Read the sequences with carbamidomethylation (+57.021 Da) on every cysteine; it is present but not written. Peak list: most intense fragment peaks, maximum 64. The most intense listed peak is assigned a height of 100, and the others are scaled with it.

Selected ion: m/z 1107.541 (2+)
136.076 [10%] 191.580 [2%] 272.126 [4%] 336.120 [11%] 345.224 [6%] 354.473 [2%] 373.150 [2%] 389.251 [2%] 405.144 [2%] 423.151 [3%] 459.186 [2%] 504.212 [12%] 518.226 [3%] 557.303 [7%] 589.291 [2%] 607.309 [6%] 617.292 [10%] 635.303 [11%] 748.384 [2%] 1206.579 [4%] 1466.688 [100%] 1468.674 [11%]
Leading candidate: LSYGDVIPYANETSFPDVAR (confidence 0.90)
PTMs: none
Chemical formula: C100H148N24O33
Calculated mass: 2213.0641 Da
Share of listed intensity explained: 83%
Taxon: Trypanosoma brucei
Order not shown by the fragments: L1-V6, P8-Y9, A10-F15, P16-D17, V18-R20
Fragment ions: 136.08 = Y immonium, 272.13 = int GDV, 336.12 = int YGD, 345.22 = y3, 423.15 = int SYGD, 518.23 = b5-18, 557.30 = y5, 607.31 = a6, 617.29 = b6-18, 635.30 = b6, 748.38 = b7, 1206.58 = y11, 1466.69 = y13

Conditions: Sample organism: Trypanosoma brucei. The sample: material: cells; time: bloodstream form. The proteins were cleaved with trypsin. Acquired on Q Exactive. Fragments with a clear isotope pattern were recalculated as singly charged ions.